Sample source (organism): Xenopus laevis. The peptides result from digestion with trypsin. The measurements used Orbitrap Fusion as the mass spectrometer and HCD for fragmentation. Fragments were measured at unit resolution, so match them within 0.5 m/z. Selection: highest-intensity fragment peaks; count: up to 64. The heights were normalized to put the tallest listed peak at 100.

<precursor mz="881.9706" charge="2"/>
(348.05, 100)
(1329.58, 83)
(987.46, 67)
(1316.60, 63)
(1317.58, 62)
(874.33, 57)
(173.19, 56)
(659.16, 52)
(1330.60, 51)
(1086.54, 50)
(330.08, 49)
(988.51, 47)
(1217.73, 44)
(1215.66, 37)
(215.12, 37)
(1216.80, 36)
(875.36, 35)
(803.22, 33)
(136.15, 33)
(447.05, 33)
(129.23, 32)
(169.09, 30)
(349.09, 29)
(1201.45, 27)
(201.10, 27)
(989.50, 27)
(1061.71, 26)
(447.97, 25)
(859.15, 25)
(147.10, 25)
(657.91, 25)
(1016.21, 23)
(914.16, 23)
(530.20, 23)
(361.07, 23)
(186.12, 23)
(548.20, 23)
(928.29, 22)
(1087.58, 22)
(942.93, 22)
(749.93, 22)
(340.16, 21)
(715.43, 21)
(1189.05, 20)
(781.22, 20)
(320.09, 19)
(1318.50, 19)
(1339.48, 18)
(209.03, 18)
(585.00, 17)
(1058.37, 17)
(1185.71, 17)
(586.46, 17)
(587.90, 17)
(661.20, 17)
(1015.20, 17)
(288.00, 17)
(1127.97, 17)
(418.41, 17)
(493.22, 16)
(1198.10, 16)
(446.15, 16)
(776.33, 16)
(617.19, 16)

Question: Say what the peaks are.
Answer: 147.10 y1+; 803.22 y7+; 874.33 y8+; 987.46 y9+; 1086.54 y10+; 1215.66 y11+; 1316.60 y12+; 201.10 b2+; 348.05 b3+; 447.05 b4+; 548.20 b5+; 776.33 b7+; 330.08 b3-H2O+; 530.20 b5-H2O+; 1201.45 b12-NH3+; 173.19 a2+; 320.09 a3+; 659.16 b6-H2O+ or y12++; 875.36 y8+ M+1; 988.51 y9+ M+1; 1087.58 y10+ M+1; 1216.80 y11+ M+1; 1317.58 y12+ M+1

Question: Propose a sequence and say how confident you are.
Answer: [Acetyl]-ASFVTEVLANSGRLEK
ID confidence: 99%

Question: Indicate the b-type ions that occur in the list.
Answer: b2, b3, b4, b5 and b7.